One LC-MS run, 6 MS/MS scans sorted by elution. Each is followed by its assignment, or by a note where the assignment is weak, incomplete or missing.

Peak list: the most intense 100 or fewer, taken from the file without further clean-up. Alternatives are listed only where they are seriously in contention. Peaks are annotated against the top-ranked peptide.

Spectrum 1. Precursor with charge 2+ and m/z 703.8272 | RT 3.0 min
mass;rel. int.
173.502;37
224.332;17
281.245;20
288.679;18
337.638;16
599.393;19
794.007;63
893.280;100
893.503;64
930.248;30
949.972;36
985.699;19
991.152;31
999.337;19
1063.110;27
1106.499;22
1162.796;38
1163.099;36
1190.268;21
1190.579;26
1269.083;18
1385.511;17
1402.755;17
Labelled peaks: none made
Rank 1: unknown

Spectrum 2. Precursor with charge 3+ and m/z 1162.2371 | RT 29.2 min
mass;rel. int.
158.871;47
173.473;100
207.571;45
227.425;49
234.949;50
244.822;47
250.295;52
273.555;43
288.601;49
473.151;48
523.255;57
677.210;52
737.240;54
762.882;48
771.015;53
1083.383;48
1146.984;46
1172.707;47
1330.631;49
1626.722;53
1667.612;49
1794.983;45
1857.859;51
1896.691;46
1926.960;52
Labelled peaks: none made
Rank 1: unidentified

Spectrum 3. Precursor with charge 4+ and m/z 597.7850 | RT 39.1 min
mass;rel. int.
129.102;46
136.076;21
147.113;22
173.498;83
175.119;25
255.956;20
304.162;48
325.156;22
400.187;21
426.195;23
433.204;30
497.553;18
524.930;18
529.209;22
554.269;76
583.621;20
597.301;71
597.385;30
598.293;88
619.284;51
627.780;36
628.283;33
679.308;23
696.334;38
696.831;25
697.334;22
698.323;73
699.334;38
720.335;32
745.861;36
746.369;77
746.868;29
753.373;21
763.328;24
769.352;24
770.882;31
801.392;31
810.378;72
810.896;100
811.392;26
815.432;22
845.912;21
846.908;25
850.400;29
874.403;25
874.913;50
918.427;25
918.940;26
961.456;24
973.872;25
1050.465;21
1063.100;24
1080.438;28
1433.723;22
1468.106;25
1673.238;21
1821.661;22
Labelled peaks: none made
Rank 1: unknown

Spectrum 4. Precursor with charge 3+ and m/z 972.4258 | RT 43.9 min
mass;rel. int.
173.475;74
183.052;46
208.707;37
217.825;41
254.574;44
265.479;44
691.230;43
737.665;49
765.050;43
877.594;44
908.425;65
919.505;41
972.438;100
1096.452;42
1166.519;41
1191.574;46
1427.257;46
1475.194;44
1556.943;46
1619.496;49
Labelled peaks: none made
Rank 1: no confident match

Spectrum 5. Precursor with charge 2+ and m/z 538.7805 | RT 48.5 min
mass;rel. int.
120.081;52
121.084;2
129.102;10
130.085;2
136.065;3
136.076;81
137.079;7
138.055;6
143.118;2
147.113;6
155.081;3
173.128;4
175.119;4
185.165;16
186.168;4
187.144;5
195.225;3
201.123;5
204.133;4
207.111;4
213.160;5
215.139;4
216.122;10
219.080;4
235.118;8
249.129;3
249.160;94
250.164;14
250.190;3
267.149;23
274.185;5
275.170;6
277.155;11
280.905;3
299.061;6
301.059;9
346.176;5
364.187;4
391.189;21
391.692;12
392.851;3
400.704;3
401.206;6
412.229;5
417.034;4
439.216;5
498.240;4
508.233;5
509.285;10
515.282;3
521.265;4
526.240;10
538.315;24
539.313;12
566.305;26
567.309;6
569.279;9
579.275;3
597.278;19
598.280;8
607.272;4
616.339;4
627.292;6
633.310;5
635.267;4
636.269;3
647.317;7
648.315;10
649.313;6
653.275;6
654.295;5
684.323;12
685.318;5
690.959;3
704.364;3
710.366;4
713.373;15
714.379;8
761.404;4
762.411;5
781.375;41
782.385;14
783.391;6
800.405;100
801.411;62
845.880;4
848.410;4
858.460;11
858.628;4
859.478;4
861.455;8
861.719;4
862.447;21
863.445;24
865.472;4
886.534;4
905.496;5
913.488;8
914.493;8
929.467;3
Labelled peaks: none made
Rank 1: unassigned

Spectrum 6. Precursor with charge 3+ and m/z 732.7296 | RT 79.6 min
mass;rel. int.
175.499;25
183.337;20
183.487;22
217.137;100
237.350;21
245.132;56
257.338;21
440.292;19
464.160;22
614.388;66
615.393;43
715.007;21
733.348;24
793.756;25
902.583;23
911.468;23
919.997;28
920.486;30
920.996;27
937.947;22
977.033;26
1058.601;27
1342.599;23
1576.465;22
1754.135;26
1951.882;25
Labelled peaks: none made
Rank 1: unassigned

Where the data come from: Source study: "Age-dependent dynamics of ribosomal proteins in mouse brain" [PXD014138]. This one is from Mus musculus. The study examines how ribosomal protein composition changes with age in mouse brain tissues (cerebellum, hippocampus, cortex) compared with liver. Monosomes and polysomes were isolated at juvenile, young adult and mature adult ages and their proteins quantified by LC-MS/MS. Only one run is present, which appears to be a spectral library acquisition. Enzyme used for proteolysis: trypsin. MS instrument: Orbitrap Fusion.